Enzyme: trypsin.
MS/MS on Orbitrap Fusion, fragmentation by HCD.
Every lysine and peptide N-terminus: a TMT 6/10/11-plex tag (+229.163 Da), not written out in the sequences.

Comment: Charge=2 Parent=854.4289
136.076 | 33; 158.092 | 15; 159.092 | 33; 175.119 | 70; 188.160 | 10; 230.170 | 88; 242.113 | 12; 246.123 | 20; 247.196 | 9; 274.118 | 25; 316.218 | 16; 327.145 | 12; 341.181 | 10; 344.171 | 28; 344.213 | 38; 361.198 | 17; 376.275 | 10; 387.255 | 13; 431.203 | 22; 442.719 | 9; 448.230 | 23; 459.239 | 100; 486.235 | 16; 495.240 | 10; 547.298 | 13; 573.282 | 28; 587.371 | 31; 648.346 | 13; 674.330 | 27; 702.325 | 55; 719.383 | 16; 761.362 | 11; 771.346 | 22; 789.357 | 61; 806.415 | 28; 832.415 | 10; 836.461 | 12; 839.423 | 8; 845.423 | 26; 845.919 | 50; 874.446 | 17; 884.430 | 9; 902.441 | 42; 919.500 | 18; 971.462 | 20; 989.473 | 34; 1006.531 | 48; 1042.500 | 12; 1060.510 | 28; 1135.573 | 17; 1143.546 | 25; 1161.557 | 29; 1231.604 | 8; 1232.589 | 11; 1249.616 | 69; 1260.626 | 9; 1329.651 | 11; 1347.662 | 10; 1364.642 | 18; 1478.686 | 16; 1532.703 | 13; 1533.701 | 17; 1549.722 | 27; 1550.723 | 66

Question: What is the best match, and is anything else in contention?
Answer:
* NDNESLSATVSWR (firm, 99%)

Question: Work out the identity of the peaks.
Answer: 158.092 (y(1)-NH3), 159.092 (imm. W), 175.119 (y(1)), 230.170 (tag ion), 246.123 (int. SW-CO), 274.118 (int. SW), 316.218 (a(1)), 344.171 (y(2)-NH3), 344.213 (b(1)), 361.198 (y(2)), 431.203 (y(3)-NH3), 448.230 (y(3)), 459.239 (b(2)), 547.298 (y(4)), 573.282 (b(3)), 648.346 (y(5)), 674.330 (a(4)), 702.325 (b(4)), 719.383 (y(6)), 761.362 (a(5)), 771.346 (b(5)-H2O), 789.357 (b(5)), 806.415 (y(7)), 845.423 (p-H2O^2), 845.919 (p-NH3^2), 874.446 (a(6)), 884.430 (b(6)-H2O), 902.441 (b(6)), 919.500 (y(8)), 971.462 (b(7)-H2O), 989.473 (b(7)), 1006.531 (y(9)), 1042.500 (b(8)-H2O), 1060.510 (b(8)), 1135.573 (y(10)), 1143.546 (b(9)-H2O), 1161.557 (b(9)), 1231.604 (y(11)-H2O), 1232.589 (y(11)-NH3), 1249.616 (y(11)), 1260.626 (b(10)), 1329.651 (b(11)-H2O), 1347.662 (b(11)), 1364.642 (y(12))